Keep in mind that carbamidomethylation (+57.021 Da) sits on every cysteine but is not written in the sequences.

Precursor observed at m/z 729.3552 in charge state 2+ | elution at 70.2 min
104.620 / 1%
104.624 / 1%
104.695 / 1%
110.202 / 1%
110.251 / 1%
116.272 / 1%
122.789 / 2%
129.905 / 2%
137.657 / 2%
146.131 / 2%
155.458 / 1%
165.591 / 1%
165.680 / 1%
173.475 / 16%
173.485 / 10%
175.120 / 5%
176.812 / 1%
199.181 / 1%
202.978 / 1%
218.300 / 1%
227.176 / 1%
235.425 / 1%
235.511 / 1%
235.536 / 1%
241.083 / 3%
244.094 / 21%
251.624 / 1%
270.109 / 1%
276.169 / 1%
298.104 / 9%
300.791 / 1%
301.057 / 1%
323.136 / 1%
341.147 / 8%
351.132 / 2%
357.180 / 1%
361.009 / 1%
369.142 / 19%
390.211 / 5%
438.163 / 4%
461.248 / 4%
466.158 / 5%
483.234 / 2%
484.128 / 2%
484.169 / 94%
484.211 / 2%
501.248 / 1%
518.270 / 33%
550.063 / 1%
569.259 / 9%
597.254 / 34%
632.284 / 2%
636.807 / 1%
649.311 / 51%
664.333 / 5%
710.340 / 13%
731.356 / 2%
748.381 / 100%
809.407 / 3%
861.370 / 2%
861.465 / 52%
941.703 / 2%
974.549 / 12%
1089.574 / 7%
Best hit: [Gln->pyro-Glu]-QEGADLIVMGANTR
Assignment confidence: 99%
Precursor error: -1.5 ppm
Intensity explained: 86%
Backbone bonds with an ion: 12 of 13
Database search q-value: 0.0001
Protein's organism: Nitratidesulfovibrio vulgaris
Neutral mass: 1456.696 Da
Identified fragments:
175.120	y(1)+
276.169	y(2)+
390.211	y(3)+
461.248	y(4)+
518.270	y(5)+
649.311	y(6)+
748.381	y(7)+
861.465	y(8)+
974.549	y(9)+
1089.574	y(10)+
241.083	b(2)+
298.104	b(3)+
369.142	b(4)+
484.169	b(5)+
597.254	b(6)+
710.340	b(7)+
809.407	b(8)+
501.248	y(5)-NH3+
632.284	y(6)-NH3+
731.356	y(7)-NH3+
351.132	b(4)-H2O+
466.158	b(5)-H2O+
270.109	a(3)+
341.147	a(4)+
569.259	a(6)+
199.181	internal LI-CO
227.176	internal LI
244.094	internal GAD
357.180	internal GADL

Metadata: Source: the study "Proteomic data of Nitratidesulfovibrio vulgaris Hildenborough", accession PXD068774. The sample is from Nitratidesulfovibrio vulgaris str. Hildenborough. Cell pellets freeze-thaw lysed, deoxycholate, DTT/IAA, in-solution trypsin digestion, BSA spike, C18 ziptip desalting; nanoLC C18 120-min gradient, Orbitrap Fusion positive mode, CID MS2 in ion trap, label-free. Sample conditions: strain: Hildenborough DSM 644; material: whole cell pellet; treatment: no sulfamethoxazole; dose: 0 µM; medium: hydrogen, acetate, sulfate; time: day 31, late stationary phase; extract: tryptic digest of crude extract. Protein digestion was performed with trypsin. MS2 spectra: HCD, acquired on Orbitrap Fusion.